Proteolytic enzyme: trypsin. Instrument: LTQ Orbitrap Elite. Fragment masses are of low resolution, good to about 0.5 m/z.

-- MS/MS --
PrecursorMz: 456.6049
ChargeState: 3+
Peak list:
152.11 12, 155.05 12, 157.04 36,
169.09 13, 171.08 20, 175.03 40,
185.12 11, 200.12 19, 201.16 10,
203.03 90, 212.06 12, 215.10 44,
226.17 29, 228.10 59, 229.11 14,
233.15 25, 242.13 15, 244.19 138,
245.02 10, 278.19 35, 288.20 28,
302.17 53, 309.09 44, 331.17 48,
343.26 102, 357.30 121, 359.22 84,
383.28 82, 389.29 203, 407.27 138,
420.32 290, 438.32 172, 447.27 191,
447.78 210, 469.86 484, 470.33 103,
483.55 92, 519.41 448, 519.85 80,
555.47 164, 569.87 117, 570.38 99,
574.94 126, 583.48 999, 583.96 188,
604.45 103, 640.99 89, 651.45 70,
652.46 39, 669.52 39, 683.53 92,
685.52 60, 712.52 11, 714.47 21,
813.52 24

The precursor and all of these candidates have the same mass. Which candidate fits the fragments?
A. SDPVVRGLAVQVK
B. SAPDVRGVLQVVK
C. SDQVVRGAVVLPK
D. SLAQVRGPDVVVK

Answer: C
Ion matches (b and y): 6 for A, 6 for B, 17 for C and 5 for D.

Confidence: 99%
Peak labels: {"244.19": "y2+ +PK", "357.30": "y3+ +L", "555.47": "y5+ +VV", "278.19": "y5++", "683.53": "y7+ +GA", "420.32": "y8++ +R", "469.86": "y9++ +V", "519.41": "y10++ +V", "583.48": "y11++ +Q", "640.99": "y12++ +D", "203.03": "b2+ +SD", "331.17": "b3+ +Q", "685.52": "b6+ +VVR", "343.26": "b6++", "813.52": "b8+ +GA", "407.27": "b8++", "226.17": "y2-H2O+", "438.32": "y4-H2O+", "447.78": "b9-H2O++", "175.03": "a2+"}